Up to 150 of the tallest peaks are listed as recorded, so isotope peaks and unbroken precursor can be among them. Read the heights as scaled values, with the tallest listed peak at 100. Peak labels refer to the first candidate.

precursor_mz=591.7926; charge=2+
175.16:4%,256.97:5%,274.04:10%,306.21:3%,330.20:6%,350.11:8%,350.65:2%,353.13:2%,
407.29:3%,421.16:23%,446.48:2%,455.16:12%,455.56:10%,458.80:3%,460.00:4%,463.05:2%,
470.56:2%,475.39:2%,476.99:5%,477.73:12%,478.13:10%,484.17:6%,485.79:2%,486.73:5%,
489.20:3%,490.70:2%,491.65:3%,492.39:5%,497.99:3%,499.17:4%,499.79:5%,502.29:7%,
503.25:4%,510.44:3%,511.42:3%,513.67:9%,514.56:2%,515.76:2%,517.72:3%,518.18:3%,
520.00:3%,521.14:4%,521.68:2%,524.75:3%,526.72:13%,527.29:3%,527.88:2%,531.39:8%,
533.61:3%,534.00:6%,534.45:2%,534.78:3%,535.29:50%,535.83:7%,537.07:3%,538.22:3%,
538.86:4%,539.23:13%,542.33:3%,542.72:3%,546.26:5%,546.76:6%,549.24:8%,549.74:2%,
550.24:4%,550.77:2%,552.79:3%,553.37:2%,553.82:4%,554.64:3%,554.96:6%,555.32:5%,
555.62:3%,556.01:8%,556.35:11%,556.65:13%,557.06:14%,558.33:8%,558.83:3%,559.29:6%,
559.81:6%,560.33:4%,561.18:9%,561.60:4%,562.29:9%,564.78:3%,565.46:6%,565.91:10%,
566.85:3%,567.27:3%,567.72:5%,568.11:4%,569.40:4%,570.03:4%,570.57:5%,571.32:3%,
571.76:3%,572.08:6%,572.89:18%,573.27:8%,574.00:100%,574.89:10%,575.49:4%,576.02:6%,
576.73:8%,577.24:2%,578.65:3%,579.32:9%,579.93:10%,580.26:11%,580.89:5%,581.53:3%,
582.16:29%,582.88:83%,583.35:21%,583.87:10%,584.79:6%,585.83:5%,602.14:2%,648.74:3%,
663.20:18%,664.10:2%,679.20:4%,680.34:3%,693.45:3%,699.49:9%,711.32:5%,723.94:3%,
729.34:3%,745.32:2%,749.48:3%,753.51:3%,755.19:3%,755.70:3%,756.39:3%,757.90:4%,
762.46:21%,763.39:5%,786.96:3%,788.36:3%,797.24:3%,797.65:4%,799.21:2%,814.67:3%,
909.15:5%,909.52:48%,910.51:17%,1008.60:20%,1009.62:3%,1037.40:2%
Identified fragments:
y(1): 175.16
b(2): 274.04
y(3) or b(3): 421.16
y(7)²⁺: 455.16
b(4)-H2O: 502.29
y(8)²⁺: 535.29
y(4): 549.24
precursor-H2O²⁺: 582.88
y(5): 663.20
y(5) 13C: 664.10
b(6) or y(6): 762.46
y(7): 909.52
y(7) 13C: 910.51
b(8): 1008.60
b(8) 13C: 1009.62
Best hit: IC(+57.02)FVNKMDR (0.99)
Precursor mass error: +1.8 ppm
Backbone bonds with an ion: 5 of 8
Order taken from the database: F3-V4, K6-D8

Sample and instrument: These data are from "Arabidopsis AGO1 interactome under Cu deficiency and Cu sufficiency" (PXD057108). The analysed material came from Arabidopsis thaliana. Sample conditions: strain: Col-0; material: seedlings; time: 12 days growth; extract: Strep-Tactin affinity purification of TST-AGO1 complexes. Protease used: trypsin. MS2 spectra: CID, acquired on Orbitrap Fusion. Fragment m/z values are accurate only to about 0.5.